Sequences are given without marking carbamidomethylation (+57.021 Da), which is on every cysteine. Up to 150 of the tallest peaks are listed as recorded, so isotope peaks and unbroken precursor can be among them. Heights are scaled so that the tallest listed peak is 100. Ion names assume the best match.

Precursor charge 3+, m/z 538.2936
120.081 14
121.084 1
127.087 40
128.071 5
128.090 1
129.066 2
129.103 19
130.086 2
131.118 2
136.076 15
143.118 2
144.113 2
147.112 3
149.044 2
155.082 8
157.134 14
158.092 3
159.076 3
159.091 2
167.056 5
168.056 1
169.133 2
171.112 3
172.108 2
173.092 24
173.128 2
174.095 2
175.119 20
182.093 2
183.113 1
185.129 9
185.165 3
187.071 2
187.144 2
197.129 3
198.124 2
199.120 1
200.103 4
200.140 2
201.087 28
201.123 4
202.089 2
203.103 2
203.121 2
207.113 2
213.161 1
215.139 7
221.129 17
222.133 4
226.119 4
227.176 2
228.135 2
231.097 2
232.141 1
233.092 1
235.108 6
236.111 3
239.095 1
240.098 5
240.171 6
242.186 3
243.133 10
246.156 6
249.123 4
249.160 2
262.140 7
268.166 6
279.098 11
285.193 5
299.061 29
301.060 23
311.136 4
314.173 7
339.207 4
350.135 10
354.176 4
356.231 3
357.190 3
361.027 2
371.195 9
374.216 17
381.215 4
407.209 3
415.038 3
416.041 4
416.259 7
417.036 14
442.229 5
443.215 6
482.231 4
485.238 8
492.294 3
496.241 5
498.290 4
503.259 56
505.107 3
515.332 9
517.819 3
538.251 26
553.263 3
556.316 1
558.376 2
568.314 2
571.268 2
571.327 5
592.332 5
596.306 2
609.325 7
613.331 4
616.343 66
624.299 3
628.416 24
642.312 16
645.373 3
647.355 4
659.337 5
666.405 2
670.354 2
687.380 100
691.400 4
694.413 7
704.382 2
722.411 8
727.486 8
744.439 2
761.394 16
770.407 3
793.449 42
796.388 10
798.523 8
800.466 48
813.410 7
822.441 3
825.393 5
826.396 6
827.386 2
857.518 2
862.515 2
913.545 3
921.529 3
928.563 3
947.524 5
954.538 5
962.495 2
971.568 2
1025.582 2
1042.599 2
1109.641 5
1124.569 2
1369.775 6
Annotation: 175.119 = y1 +R | 246.156 = y2 +A | 374.216 = y3 +Q | 503.259 = y4 +E | 616.343 = y5 +I | 687.380 = y6 +A | 800.466 = y7 +I | 971.568 = y8 +K[Carbamyl] | 1042.599 = y9 +A | 201.087 = b2 +AE | 314.173 = b3 +L | 443.215 = b4 +E | 571.268 = b5 +Q | 642.312 = b6 +A | 813.410 = b7 +K[Carbamyl] | 407.209 = b7++ | 158.092 = y1-NH3 | 357.190 = y3-NH3 | 670.354 = y6-NH3 | 954.538 = y8-NH3 | 1025.582 = y9-NH3 | 553.263 = b5-H2O | 624.299 = b6-H2O | 796.388 = b7-NH3 | 173.092 = a2 | 157.134 = IA-CO internal | 172.108 = QA-CO internal | 185.129 = IA internal | 200.103 = QA internal | 215.139 = EL-CO internal | 243.133 = EL internal | 285.193 = K[Carbamyl]I internal | 356.231 = AK[Carbamyl]I internal | 371.195 = LEQ internal | 442.229 = LEQA internal | 174.095 = a2 M+1 | 202.089 = b2 M+1
Best hit: AELEQAK[Carbamyl]IAIEQAR - high
Modifications: carbamylation on K7; Formula: C68H117N21O24; Neutral mass: 1611.859 Da

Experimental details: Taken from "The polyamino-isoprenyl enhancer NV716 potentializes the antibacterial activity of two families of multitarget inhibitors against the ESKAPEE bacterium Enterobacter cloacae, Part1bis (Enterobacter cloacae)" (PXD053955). Source organism: Enterobacter cloacae. Conditions of this sample: strain: ATCC 23355; material: cell lysate; extract: streptavidin enrichment of click-labelled proteins. The protease used was trypsin. The data come from Q Exactive Plus. Fragment peaks have been charge-reduced to 1+ wherever their charge could be determined.